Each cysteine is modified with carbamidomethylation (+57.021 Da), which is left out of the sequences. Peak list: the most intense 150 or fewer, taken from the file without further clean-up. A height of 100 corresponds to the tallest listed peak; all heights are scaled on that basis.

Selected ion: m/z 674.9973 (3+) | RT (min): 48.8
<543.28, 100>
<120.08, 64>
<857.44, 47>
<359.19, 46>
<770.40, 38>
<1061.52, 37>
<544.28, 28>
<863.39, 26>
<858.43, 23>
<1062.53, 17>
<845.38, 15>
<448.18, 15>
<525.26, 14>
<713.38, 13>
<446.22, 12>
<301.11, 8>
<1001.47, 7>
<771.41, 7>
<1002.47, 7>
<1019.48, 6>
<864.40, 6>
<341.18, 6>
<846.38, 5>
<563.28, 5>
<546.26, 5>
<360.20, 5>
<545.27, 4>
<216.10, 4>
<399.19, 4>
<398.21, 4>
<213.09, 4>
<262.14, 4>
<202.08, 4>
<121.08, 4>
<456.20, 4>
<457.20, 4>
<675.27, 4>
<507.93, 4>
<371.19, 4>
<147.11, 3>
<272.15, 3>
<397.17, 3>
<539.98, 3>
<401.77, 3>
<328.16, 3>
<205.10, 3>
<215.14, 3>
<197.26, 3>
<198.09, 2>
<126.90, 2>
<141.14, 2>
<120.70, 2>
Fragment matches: 120.08 [imm(F)], 121.08 [imm(F) 13C], 147.11 [y1], 198.09 [b2-H2O], 202.08 [internal SGG], 205.10 [internal FG], 213.09 [internal PD], 216.10 [b2], 262.14 [y2], 301.11 [internal GGAD], 341.18 [y3-H2O], 359.19 [y3], 360.20 [y3 13C], 397.17 [internal PSPD], 398.21 [b4-H2O], 399.19 [b4-NH3], 446.22 [y4], 525.26 [y5-H2O], 543.28 [y5], 544.28 [y5 13C], 545.27 [b5-H2O], 546.26 [b5-NH3], 563.28 [b5], 713.38 [y7], 770.40 [y8], 771.41 [y8 13C], 845.38 [b9-H2O], 846.38 [b9-H2O 13C], 857.44 [y9], 863.39 [b9], 864.40 [b9 13C], 1001.47 [b11-H2O], 1002.47 [b11-H2O 13C], 1019.48 [b11], 1061.52 [y11], 1062.53 [y11 13C]
Ranking:
* QSSIFGGADVGFSGGIPSPDK [99%]
Modified residues: none
Mass error: +0.3 ppm
Bonds covered: 13 of 20
Precursor neutral mass: 2021.970 Da
Order not fixed by the main ion series: Q1-S2, S3-F5, G6-D9, G15-I16

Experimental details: Source organism: Homo sapiens. Protease: trypsin. The fragments were produced by HCD.